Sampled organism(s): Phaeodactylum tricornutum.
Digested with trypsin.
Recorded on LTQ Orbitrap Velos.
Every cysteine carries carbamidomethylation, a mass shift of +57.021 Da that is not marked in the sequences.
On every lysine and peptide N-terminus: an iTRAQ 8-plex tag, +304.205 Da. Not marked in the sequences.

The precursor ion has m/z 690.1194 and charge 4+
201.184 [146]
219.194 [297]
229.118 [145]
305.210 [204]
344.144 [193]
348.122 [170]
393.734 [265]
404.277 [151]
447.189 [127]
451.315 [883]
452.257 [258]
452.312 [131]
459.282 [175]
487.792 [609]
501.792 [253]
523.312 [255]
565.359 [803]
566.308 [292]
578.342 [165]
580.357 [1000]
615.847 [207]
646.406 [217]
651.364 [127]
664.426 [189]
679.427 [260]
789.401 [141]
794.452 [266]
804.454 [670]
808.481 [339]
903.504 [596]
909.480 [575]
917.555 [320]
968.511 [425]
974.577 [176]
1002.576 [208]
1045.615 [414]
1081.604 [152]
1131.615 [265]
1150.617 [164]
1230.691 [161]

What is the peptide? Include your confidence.
1. VSSPEVVEVAEM[Oxidation]VLCGSVNK 0.99

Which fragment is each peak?
451.315 -> y_1, 565.359 -> y_2, 903.504 -> b_6, 968.511 -> y_6, 808.481 -> y_5, 1131.615 -> b_8, 1002.576 -> b_7, 305.210 -> tag ion, 664.426 -> y_3, 974.577 -> a_7, 348.122 -> int AEM[Oxidation], 578.342 -> b_3, 1230.691 -> b_9, 1081.604 -> y_7, 404.277 -> b_1, 229.118 -> int EV, 447.189 -> int VAEM[Oxidation]

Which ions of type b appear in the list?
b1, b3, b6, b7, b8 and b9.

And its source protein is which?
acetylglutamate kinase (PTTT1_LOCUS5746, A0A8J9S0A4), residues 123 to 142.

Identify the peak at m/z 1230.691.
The ion observed at m/z 1230.691 is b_9. It represents the first 9 residues (VSSPEVVEV), charge 1+.